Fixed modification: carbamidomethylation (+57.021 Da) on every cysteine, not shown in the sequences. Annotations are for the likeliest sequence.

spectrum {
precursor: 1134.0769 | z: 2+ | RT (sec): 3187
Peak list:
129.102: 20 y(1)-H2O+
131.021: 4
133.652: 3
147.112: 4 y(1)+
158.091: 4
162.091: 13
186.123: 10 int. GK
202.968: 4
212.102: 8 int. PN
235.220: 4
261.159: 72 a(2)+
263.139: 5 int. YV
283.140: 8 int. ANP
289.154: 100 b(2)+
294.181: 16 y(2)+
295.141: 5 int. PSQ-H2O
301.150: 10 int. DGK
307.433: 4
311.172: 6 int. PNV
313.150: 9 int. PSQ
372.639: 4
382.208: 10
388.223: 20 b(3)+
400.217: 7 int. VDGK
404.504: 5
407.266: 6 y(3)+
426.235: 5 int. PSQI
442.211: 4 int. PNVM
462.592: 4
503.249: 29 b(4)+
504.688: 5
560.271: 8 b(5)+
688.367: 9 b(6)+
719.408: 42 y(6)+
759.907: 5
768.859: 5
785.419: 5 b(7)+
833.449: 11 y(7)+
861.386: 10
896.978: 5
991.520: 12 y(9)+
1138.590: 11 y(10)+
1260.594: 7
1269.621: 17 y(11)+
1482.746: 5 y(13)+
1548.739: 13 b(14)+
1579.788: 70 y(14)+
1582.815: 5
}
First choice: (+26.02)-VYVDGKPNVMFSANPSQIFK (confidence 0.90)
Mods: an acetaldehyde adduct on the N-terminus | Intensity explained: 85% | Bonds covered: 14 of 19 | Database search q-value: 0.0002 | Neutral mass: 2266.139 Da

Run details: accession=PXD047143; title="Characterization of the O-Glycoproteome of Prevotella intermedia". Organism of origin: Prevotella intermedia ATCC 25611 = DSM 20706. The protein sample was treated with trypsin for digestion. The spectra were recorded on Orbitrap Fusion Lumos.